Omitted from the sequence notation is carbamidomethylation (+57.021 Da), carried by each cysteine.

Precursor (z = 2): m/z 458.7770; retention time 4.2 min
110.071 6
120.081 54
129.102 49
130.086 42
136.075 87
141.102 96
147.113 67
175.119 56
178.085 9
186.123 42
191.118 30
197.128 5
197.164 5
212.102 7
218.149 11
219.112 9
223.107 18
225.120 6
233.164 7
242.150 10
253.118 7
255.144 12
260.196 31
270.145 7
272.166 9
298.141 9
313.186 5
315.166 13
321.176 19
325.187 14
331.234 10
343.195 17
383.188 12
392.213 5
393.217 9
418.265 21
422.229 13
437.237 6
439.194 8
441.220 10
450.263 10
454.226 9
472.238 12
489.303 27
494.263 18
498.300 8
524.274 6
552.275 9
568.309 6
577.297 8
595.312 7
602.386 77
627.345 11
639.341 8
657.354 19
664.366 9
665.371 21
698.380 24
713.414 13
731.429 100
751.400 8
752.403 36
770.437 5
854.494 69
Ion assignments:
mz,ion
129.102,y(1)-H2O
130.086,y(1)-NH3
147.113,y(1)
225.120,b(2)-NH3
242.150,b(2)
260.196,y(2)
325.187,b(3)-H2O
331.234,y(3)
343.195,b(3)
450.263,precursor-NH3++
568.309,b(5)-H2O
639.341,b(6)-H2O
657.354,b(6)
770.437,b(7)
Best candidate: QLTDKAIK
Reliability: likely

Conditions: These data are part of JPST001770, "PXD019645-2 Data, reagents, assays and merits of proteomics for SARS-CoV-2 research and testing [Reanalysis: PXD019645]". Protease used: trypsin. Instrument | Orbitrap Fusion Lumos.